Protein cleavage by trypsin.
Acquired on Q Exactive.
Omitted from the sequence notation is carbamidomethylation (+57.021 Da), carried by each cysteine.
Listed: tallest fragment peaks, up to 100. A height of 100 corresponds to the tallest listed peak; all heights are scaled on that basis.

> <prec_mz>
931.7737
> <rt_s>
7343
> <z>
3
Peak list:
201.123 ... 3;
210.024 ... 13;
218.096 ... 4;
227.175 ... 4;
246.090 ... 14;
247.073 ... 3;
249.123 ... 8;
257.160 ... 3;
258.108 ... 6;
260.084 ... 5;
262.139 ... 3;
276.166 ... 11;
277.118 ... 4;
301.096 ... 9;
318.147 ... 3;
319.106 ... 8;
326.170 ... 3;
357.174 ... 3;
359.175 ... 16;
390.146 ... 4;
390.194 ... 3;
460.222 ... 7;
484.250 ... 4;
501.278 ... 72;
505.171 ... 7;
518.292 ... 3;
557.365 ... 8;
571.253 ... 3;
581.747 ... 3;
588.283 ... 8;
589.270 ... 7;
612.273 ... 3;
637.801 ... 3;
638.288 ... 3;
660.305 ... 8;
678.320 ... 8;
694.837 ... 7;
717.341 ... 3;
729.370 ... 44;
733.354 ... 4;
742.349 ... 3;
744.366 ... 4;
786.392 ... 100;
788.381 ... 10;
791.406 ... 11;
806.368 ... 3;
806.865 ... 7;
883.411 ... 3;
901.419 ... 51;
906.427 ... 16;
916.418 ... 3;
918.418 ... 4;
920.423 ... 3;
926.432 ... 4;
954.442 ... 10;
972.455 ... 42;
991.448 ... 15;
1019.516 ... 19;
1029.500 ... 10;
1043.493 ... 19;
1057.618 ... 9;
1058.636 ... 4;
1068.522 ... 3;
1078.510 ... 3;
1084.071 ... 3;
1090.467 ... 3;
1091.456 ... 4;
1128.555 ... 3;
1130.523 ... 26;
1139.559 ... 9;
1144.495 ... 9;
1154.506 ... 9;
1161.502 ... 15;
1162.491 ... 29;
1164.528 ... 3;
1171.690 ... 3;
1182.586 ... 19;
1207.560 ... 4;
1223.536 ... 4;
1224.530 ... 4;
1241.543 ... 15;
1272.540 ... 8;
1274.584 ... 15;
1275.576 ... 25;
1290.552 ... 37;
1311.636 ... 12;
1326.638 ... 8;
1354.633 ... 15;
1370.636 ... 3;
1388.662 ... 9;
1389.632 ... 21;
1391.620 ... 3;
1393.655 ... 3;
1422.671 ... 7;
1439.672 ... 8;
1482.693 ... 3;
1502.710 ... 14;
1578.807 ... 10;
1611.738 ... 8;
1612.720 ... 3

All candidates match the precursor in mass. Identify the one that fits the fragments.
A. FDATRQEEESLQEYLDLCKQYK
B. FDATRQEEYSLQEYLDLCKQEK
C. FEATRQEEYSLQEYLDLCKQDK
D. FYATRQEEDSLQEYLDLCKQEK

C. Matched b and y ion counts: 2 for A, 0 for B, 19 for C and 0 for D.

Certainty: very strong, 99%
Explained peaks: y2 (262.139); y3 (390.194); y4 (518.292); y5 (678.320); y6 (791.406); y7 (906.427); y8 (1019.516); y9 (1182.586); y10 (1311.636); y11 (1439.672); b2 (277.118); b6 (733.354); b8 (991.448); b9 (1154.506); b10 (1241.543); b11 (1354.633); b12 (1482.693); b13 (1611.738); b13++ (806.368); y5-H2O (660.305); y11-NH3 (1422.671); y18-NH3++ (1164.528); b5-NH3 (588.283); b10-H2O (1223.536); b10-NH3 (1224.530); b10-H2O++ (612.273); a2 (249.123); a11 (1326.638)